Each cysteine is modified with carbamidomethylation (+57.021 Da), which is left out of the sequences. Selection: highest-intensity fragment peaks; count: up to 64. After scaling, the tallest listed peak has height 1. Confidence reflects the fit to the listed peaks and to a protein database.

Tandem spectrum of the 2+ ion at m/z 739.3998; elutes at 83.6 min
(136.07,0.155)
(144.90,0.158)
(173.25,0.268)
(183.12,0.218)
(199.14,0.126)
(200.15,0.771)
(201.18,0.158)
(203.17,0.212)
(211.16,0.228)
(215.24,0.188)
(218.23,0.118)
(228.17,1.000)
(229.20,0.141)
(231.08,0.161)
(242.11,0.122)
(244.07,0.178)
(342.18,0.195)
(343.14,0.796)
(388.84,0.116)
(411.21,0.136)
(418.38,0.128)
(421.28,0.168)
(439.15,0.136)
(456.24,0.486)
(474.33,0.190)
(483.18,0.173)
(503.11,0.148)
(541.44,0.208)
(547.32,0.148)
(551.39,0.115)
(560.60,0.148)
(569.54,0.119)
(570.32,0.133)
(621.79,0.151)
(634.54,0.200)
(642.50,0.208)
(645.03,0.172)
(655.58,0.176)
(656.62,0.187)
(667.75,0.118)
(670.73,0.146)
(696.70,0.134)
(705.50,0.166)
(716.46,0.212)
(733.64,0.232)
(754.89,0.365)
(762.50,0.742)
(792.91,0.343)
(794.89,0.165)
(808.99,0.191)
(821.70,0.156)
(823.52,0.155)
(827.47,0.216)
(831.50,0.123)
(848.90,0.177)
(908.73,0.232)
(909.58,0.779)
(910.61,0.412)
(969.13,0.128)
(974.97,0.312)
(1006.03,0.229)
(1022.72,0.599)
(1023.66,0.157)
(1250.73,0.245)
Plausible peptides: {"NLDILFGASESLAK": "firm"}
Precursor mass error: +1.8 ppm
Intensity explained: 51%
Bond coverage: 10 of 13
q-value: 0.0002
Measured neutral mass: 1476.785 Da
Peaks accounted for:
- a2, 200.15
- b2-NH3, 211.16
- y2, 218.23
- b2, 228.17
- b3, 343.14
- y4, 418.38
- b4-NH3, 439.15
- b4, 456.24
- a5, 541.44
- y5, 547.32
- b5-H2O, 551.39
- b5, 569.54
- y6, 634.54
- y7, 705.50
- b6, 716.46
- y8, 762.50
- b8-NH3, 827.47
- y9, 909.58
- y9+i, 910.61
- y10, 1022.72
- y10+i, 1023.66
- y12, 1250.73

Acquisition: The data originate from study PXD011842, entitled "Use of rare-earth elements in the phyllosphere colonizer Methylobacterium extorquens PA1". Organism(s): Methylorubrum extorquens PA1. Recorded for this sample: strain: PA1; material: bacterial cells. Cleaved with trypsin. Acquired on Orbitrap Fusion with HCD. Fragments were measured at unit resolution, so match them within 0.5 m/z.